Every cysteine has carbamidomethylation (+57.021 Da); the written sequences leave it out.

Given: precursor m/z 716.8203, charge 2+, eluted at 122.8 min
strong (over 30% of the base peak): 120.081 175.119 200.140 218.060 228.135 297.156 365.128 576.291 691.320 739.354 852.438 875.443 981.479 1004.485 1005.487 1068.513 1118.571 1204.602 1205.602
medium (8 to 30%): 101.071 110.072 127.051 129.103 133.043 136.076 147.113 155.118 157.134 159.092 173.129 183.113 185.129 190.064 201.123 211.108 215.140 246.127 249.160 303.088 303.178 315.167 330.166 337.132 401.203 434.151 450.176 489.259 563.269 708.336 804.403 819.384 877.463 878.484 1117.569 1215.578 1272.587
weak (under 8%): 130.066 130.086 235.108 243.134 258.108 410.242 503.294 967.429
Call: CGFSELYSWQR
Assignment confidence: secure
Theoretical neutral mass: 1431.6241 Da | Explained intensity: 40% | Bonds covered: 9 of 10 | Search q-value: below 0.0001 | Source protein: Isoleucine--tRNA ligase, mitochondrial (IARS2, Q9NSE4) | Precursor neutral mass: 1431.626 Da | Residues whose order the peaks leave open: C1-G2
Marked peaks:
1068.513 → y8
218.060 → b2
739.354 → y5
120.081 → imm. F
365.128 → b3
175.119 → y1
852.438 → y6
576.291 → y4
981.479 → y7
136.076 → imm. Y
1215.578 → y9
133.043 → a1
101.071 → imm. Q
337.132 → a3
489.259 → y3
159.092 → imm. W
190.064 → a2
303.178 → y2
434.151 → b4-H2O
330.166 → int. SEL
Likely also present: NLSLEAIQLCDR (2+, m/z 716.37): b2 228.135, b3 315.167, y3 450.176, y5 691.320, y6 804.403, y7 875.443, y8 1004.485, y9 1117.569, y10 1204.602

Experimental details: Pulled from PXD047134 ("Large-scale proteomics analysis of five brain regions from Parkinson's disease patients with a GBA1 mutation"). Sampled organism(s): Homo sapiens. Proteolysis was carried out with trypsin. MS instrument: Q Exactive HF | fragmentation: HCD.